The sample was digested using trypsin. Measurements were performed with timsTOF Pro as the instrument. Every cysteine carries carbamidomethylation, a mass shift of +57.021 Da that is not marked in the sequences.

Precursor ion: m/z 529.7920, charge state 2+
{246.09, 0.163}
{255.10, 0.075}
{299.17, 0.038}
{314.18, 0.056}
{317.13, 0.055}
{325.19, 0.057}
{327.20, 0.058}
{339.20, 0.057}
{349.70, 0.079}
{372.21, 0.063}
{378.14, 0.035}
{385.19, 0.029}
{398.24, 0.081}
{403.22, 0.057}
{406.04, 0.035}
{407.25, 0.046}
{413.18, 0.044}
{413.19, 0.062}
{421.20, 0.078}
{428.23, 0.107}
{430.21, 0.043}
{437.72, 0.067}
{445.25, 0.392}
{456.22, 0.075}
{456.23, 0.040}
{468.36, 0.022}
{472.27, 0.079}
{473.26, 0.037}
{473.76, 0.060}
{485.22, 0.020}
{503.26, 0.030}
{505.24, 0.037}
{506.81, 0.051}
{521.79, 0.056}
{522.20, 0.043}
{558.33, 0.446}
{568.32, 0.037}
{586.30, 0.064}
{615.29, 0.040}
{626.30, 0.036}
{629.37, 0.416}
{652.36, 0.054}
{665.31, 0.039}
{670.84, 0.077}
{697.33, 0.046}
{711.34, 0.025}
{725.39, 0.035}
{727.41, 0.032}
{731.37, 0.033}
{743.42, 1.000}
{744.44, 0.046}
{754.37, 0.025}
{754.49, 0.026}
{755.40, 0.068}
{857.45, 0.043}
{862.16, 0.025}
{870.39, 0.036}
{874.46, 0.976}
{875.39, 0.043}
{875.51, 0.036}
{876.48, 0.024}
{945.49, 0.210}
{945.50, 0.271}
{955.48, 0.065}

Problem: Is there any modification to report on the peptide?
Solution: Negative.

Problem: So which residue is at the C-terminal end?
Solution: R (arginine).

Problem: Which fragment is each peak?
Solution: 445.25 (y4), 558.33 (y5 +L), 629.37 (y6 +A), 743.42 (y7 +N), 372.21 (y7++), 874.46 (y8 +M), 437.72 (y8++), 945.50 (y9 +A), 473.26 (y9++), 430.21 (b4), 314.18 (y3-NH3), 428.23 (y4-NH3), 413.18 (b4-NH3), 711.34 (b7-NH3), 246.09 (int(MN)), 299.17 (int(NAL)), 317.13 (int(AMN)), 327.20 (int(LNV))

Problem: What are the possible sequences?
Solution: IAMNALNVGR
Match confidence: near certain, 99%
Other contenders: none found

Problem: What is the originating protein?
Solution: Acyl-CoA dehydrogenase (SAMN05444388_102312, A0A1M5IYV0), residues 261 to 270 (not unique: other genes encoding it, 1).

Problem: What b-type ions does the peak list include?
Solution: b4.